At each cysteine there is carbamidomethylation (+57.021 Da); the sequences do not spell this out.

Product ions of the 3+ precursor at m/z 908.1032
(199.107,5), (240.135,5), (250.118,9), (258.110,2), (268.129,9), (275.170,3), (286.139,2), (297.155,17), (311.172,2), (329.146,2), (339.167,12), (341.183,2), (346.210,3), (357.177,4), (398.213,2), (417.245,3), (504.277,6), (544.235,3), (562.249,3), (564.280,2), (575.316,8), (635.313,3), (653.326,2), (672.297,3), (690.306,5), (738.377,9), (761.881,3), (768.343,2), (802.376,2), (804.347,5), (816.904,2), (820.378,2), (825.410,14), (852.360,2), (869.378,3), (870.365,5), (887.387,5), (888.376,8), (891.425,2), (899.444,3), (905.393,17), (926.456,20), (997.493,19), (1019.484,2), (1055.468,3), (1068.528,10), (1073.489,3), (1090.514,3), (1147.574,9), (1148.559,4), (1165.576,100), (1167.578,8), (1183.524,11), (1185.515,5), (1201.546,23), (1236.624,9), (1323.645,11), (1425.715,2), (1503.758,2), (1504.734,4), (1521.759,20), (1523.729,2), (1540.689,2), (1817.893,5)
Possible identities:
1. TSSASQQNTPAQPTSAPAATSYASAAGAK - 99%
Mods: none; Elemental formula: C112H180N34O45; Calculated mass: 2721.2842 Da
Fragment annotation: 199.11 internal-TP; 240.14 internal-APA; 258.11 b3-H2O; 268.13 internal-PTS-H2O; 275.17 y3; 286.14 internal-PTS; 297.16 internal-PAQ; 311.17 internal-APAA; 329.15 b4-H2O; 341.18 internal-PAAT; 346.21 y4; 357.18 internal-PTSA; 417.25 y5; 504.28 y6; 544.24 b6-H2O; 562.25 b6; 575.32 y7; 653.33 y15-H2O^2; 672.30 b7-H2O; 690.31 b7; 738.38 y8; 804.35 b8; 816.90 y18-NH3^2; 825.41 y9; 887.39 b9-H2O; 888.38 b9-NH3; 905.39 b9; 926.46 y10; 997.49 y11; 1055.47 b11-H2O; 1068.53 y12; 1073.49 b11; 1147.57 y13-H2O; 1148.56 y13-NH3; 1165.58 y13; 1183.52 b12-H2O; 1201.55 b12; 1236.62 y14; 1323.65 y15; 1503.76 y17-H2O; 1504.73 y17-NH3; 1521.76 y17; 1540.69 b16-NH3; 1817.89 y20

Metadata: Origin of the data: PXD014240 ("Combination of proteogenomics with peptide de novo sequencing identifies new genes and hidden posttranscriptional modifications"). The sample was obtained from Sordaria macrospora. Sample conditions: strain: R19027 (wild type); genotype: wild type; genome: PRJNA391581; material: mycelium; time: 7 days; medium: BMM liquid medium; method: trypsin digestion, pH 8. The digesting enzyme was trypsin.